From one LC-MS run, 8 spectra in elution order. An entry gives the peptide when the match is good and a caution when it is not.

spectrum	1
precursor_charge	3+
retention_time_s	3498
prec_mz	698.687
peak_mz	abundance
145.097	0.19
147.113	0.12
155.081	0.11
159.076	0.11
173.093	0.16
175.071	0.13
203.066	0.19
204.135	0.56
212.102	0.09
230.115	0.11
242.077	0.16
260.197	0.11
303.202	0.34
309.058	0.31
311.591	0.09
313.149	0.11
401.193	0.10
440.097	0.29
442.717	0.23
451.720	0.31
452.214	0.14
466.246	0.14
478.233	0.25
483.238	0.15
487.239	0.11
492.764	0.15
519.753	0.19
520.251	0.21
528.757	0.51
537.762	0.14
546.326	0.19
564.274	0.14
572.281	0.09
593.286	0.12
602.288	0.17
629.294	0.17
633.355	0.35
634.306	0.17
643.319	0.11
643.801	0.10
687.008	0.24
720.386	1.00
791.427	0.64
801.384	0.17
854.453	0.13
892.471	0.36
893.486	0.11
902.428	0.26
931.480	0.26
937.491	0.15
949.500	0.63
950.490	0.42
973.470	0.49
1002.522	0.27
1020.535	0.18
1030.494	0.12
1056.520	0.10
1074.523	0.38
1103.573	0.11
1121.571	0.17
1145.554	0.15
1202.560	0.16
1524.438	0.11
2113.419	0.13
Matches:
  N(+0.98)SGATRVNTATAGTASSGSVVGK (confidence 0.90)
Bonds covered: 14 of 22
Order not fixed by the main ion series: N1-S2, G3-N8, G18-V20
Peaks accounted for: {"y8": 720.386, "y9": 791.427, "y11": 949.500, "y2": 204.135, "b11-H2O++": 528.757, "b10": 973.470, "b11": 1074.523, "y10": 892.471, "y7": 633.355, "y3": 303.202, "b9++": 451.720, "y12-H2O": 1002.522, "y11-H2O": 931.480, "b9": 902.428, "b10-H2O++": 478.233, "b9-H2O++": 442.717, "y6": 546.326, "b2": 203.066, "int AT-CO": 145.097, "y12": 1020.535, "y13": 1121.571, "b8": 801.384, "b3-H2O": 242.077, "int AT": 173.093, "b12": 1145.554, "y21-H2O++": 937.491, "b12-H2O++": 564.274, "y11-H2O++": 466.246, "b11++": 537.762, "a2": 175.071, "y1": 147.113, "b10++": 487.239, "int AT-H2O": 155.081, "int GT": 159.076, "y13-H2O": 1103.573, "int GAT": 230.115, "b14-NH3++": 643.801, "b8++": 401.193, "int GAT-H2O": 212.102}

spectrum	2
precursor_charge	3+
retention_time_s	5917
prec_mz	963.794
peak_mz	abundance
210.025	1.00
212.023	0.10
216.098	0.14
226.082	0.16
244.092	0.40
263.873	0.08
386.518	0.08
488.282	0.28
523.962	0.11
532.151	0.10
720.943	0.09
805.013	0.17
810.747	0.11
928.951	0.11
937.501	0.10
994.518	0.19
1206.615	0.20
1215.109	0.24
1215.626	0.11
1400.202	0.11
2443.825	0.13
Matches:
  NESEPTQDDTGSLSQERAALRDELAR selected as M+1 (confidence 0.60)
  none of these (confidence 0.40)
Peaks accounted for: {"b2": 244.092, "y4": 488.282, "y22++": 1215.109, "y22-NH3++": 1206.615, "y18++": 994.518, "b2-H2O": 226.082, "a2": 216.098}

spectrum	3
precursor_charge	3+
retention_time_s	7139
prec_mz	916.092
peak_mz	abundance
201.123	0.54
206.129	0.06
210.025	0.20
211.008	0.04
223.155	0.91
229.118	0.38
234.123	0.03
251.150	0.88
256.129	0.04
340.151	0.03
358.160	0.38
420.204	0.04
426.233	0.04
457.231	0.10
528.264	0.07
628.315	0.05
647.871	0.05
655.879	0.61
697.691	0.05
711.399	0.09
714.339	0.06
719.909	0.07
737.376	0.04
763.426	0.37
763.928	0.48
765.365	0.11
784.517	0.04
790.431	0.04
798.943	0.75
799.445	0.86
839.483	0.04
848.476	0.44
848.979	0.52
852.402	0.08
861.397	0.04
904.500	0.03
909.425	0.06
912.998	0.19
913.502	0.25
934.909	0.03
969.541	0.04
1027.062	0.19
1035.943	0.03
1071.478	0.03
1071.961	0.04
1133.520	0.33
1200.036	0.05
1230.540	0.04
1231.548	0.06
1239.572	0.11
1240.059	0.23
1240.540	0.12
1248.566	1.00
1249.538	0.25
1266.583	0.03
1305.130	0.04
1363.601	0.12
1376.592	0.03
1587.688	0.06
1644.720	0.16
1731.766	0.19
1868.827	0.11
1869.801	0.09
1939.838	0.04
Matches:
  HLPGTVAMAHSGPNQN(+0.98)GSQFFFNMR (confidence 0.90)
  HLPGTVAMAHSGPN(+0.98)QNGSQFFFNMR (confidence 0.05)
The fragments leave the site open.
Bonds covered: 16 of 24
Order not fixed by the main ion series: G4-V6, P13-N14, G17-Q19, N23-R25
Peaks accounted for for the leading candidate: {"y10": 1248.566, "a2": 223.155, "b2": 251.150, "y9": 1133.520, "y23-NH3++": 1240.059, "y15": 1731.766, "y14": 1644.720, "y23-H2O++": 1239.572, "y16": 1868.827, "y5": 714.339, "y13": 1587.688, "y10-H2O 13C": 1231.548, "y22++": 1200.036, "int PGT": 256.129, "y10-H2O": 1230.540, "y3": 420.204, "y6": 861.397, "int PGTVA": 426.233, "y24++": 1305.130, "y17": 1939.838, "y19++": 1071.478, "y18++": 1035.943, "y16++": 934.909, "y11": 1376.592}

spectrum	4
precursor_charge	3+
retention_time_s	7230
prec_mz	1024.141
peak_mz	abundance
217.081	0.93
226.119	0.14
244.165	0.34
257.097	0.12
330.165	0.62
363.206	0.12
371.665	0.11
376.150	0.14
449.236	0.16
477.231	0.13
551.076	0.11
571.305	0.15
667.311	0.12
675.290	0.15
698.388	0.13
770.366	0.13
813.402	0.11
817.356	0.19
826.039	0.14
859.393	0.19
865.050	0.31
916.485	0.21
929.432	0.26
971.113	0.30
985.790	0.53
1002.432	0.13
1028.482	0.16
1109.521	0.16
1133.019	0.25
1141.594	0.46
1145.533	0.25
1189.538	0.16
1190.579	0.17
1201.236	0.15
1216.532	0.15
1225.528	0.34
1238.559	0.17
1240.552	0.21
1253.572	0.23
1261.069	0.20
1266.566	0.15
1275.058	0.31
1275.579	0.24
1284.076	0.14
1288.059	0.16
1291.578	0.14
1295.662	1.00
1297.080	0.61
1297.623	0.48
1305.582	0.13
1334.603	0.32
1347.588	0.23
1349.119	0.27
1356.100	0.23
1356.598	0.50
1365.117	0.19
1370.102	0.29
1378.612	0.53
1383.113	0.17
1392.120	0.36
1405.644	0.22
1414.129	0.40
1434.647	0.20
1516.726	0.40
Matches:
  SELFTDIYVGEQYEHRTTQGTVYAKP with a calcium ion in place of two protons (+37.947 Da); the site is not settled (confidence 0.40)
  none of these (confidence 0.60)
Peaks accounted for: {"b2": 217.081, "b3": 330.165, "b22++": 1297.080, "b23++": 1378.612, "b24++": 1414.129, "y2": 244.165, "b23-NH3++": 1370.102, "y19++": 1133.019, "a4": 449.236, "b22-H2O++": 1288.059, "b6-H2O": 675.290, "b4": 477.231}

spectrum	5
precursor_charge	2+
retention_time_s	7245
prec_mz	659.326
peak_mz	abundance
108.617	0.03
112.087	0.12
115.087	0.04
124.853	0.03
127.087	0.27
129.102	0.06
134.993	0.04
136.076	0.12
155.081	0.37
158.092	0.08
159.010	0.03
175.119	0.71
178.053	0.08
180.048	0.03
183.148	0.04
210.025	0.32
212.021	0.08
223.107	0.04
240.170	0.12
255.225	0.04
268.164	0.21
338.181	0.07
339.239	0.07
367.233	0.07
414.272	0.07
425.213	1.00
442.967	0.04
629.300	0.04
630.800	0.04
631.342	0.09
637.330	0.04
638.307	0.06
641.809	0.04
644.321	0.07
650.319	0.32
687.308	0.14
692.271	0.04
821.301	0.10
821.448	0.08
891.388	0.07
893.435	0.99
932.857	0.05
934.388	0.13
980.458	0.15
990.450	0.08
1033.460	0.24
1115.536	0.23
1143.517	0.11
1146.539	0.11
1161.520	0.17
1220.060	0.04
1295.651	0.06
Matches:
  GPIVLEFDSYR and a sodium ion in place of a proton (+21.982 Da), position not fixed by the fragments (confidence 0.90)
Peaks accounted for: {"y3": 425.213, "b8": 893.435, "y1": 175.119, "b2": 155.081, "precursor-H2O++": 650.319, "a2": 127.087, "y8-NH3": 1033.460, "b3": 268.164, "b9": 980.458, "y5": 687.308, "y7-NH3": 934.388, "a3": 240.170, "imm(Y)": 136.076, "imm(R-NH3)": 112.087, "y9-NH3": 1146.539, "y6-NH3": 821.301, "b6": 631.342, "y1-NH3": 158.092, "b4": 367.233, "a4": 339.239, "y2": 338.181}

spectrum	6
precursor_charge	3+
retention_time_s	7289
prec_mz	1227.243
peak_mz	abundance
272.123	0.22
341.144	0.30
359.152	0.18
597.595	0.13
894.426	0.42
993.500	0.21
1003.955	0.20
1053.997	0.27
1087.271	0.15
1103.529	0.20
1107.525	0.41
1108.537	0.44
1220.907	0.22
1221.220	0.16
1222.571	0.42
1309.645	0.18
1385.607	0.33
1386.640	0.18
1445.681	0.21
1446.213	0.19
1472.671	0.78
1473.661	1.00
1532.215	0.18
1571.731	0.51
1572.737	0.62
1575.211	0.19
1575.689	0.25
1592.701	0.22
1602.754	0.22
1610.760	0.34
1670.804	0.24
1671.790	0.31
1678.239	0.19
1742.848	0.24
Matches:
  VGDSVASGDTWC(+57.02)KVETDKAVVSYDNVSEEGFVAR selected as M+3 (confidence 0.85)
  VGDSVASGDTWC(+57.02)KVETDKAVVSYDN(+0.98)VSEEGFVAR selected as M+2 (confidence 0.05)
The extra dalton could be deamidation or an isotope peak.
Bonds covered: 10 of 33
Order not fixed by the main ion series: V1-D3, V5-A19, S27-R34
Peaks accounted for for the leading candidate: {"y13": 1472.671, "y14 13C": 1572.737, "y14": 1571.731, "y10 13C": 1108.537, "y11": 1222.571, "y8": 894.426, "y10": 1107.525, "y12": 1385.607, "b4-H2O": 341.144, "y15": 1670.804, "b3": 272.123, "y9": 993.500, "b19++": 1003.955, "b4": 359.152}

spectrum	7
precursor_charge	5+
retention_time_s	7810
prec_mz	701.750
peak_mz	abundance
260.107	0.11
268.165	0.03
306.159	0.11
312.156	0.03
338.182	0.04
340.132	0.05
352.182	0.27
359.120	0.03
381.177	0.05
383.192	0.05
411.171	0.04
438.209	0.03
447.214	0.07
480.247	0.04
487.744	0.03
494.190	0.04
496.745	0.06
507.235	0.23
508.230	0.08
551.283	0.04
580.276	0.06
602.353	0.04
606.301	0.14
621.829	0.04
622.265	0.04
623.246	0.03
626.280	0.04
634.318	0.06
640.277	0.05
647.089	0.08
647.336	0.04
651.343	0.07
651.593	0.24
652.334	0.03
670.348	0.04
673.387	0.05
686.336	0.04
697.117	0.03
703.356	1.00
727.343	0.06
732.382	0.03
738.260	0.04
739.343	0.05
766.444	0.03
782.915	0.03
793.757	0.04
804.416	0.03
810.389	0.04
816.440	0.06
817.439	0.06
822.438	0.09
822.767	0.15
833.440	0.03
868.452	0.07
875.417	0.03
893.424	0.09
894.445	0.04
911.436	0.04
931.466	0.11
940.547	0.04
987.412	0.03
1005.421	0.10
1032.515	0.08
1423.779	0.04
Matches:
  QMPAPDVATVAATSKLTPAVN(+0.98)ENYTDIPVSNMR selected as M+2 (confidence 0.45)
  QMPAPDVATVAATSKLTPAVNEN(+0.98)YTDIPVSNMR selected as M+2 (confidence 0.40)
  none of these (confidence 0.15)
Peaks accounted for for the leading candidate: {"y6": 703.356, "y6++": 352.182, "y4": 507.235, "y5": 606.301, "b2": 260.107, "y8": 931.466, "y2": 306.159, "b9-H2O": 893.424, "y9": 1032.515, "y7 13C": 817.439, "y7": 816.440, "b6": 640.277, "int APDV": 383.192, "b7": 739.343, "b3-NH3": 340.132, "int PAPD": 381.177, "int PAVN(+0.98)EN": 626.280, "b9": 911.436, "y6-NH3": 686.336, "b4-NH3": 411.171, "int PAPDVA": 551.283, "int NYTD": 494.190, "b6-H2O": 622.265, "b8": 810.389, "int PAPDV": 480.247, "int N(+0.98)EN": 359.120, "b6-NH3": 623.246, "int PAV": 268.165, "int PDV": 312.156}

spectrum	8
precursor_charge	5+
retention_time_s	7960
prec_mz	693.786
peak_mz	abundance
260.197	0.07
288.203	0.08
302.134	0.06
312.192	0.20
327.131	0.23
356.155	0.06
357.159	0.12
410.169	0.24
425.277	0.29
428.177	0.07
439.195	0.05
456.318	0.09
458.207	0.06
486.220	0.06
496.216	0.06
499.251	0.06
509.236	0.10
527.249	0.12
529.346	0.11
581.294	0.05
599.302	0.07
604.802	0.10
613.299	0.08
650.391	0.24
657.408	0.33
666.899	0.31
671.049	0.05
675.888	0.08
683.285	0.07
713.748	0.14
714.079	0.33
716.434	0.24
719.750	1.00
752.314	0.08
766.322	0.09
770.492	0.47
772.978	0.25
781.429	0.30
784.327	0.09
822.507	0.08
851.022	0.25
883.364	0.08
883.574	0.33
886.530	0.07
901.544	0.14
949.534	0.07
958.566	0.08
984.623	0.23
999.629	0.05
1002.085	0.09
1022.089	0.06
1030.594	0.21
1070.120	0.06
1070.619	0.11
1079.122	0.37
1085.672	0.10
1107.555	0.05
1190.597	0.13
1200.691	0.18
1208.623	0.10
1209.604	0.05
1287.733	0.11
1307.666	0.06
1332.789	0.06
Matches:
  TPIIPQMPGGDTVPGSNTGVLVGYLLHRHPVLK selected as M+1 (confidence 0.99)
Bonds covered: 19 of 32
Order not fixed by the main ion series: T1-I3, P5-Q6, P8-D11, T12-V13, G23-L25, H27-H29, P30-V31, L32-K33
Peaks accounted for: {"y20+++": 719.750, "y20++": 1079.122, "y11++": 666.899, "b7": 781.429, "b4": 425.277, "y13++": 772.978, "y15++": 851.022, "b6": 650.391, "y12++": 716.434, "int PGGD": 327.131, "y19++": 1030.594, "b3": 312.192, "y16++": 901.544, "b12-H2O": 1190.597, "int PQM": 357.159, "int PGGDTV": 527.249, "y20-NH3++": 1070.619, "y18++": 1002.085, "y4": 456.318, "y17++": 958.566, "y14++": 822.507, "y2": 260.197, "int PGGDT": 428.177, "y7": 886.530, "int PGSN": 356.155, "y20-H2O++": 1070.120, "y11": 1332.789, "y19-NH3++": 1022.089, "b13": 1307.666, "y8": 999.629, "b11": 1107.555}

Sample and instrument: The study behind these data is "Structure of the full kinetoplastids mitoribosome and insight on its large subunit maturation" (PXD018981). Species listed for the study: Leishmania tarentolae and Trypanosoma cruzi cruzi. The sample was digested using trypsin. Instrument = Q Exactive.